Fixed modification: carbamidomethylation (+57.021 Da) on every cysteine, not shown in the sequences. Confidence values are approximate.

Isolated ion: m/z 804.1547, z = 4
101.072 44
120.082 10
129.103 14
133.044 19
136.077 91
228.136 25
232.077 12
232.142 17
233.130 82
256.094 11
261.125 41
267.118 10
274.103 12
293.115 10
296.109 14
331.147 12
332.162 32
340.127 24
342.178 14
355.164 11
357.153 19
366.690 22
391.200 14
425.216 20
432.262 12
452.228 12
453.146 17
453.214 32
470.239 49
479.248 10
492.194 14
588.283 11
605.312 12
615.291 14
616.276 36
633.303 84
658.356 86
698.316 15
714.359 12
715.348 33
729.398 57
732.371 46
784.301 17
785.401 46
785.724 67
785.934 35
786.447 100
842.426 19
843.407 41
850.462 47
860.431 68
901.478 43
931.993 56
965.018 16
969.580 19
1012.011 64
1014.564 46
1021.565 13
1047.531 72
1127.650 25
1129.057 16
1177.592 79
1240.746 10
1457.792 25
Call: QNNLYVQPYACYELGCLLLDKPETVGR
Confidence: 99%
Also possible: nothing close
Taxon: Homo sapiens | Observed mass: 3212.590 Da | Order not fixed by the main ion series: Q1-N3, G15-C16, P22-E23, T24-V25, G26-R27
Annotation: y2 232.142, y4 432.262, y6 658.356, y7 786.447, y8 901.478, y9 1014.564, y10 1127.650, y11 1240.746, y13 1457.792, y13 2+ 729.398, y14 2+ 785.934, y15 2+ 850.462, y16 2+ 931.993, y17 2+ 1012.011, y18 2+ 1047.531, y19 2+ 1129.057, y20 2+ 1177.592, y20 3+ 785.401, b3 357.153, b4 470.239, b5 633.303, b6 732.371, b7 860.431, b3-NH3 340.127, b4-H2O 452.228, b4-NH3 453.214, b5-H2O 615.291, b5-NH3 616.276, b6-H2O 714.359, b6-NH3 715.348, b7-H2O 842.426, b7-NH3 843.407, a1 101.072, a5 605.312, internal-NL 228.136, internal-AC 232.077, internal-PY-CO 233.130, internal-PY 261.125, internal-YE 293.115, internal-LGC 331.147, internal-PYA 332.162, internal-NNL 342.178, internal-NLY 391.200, internal-CYE 453.146, internal-PYAC 492.194, internal-PYACYE 784.301, imm C(cam) 133.044, imm Y 136.077

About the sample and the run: In terms of species, the sample is from Homo sapiens. The sample: extract: whole proteome; method: triplex SILAC (light/medium/heavy), basic reversed-phase fractionation, Q Exactive; silac mix: light DMSO, medium lenalidomide 1 uM, heavy lenalidomide 10 uM; fraction: 18. The peptides result from digestion with trypsin. Fragmentation used: HCD.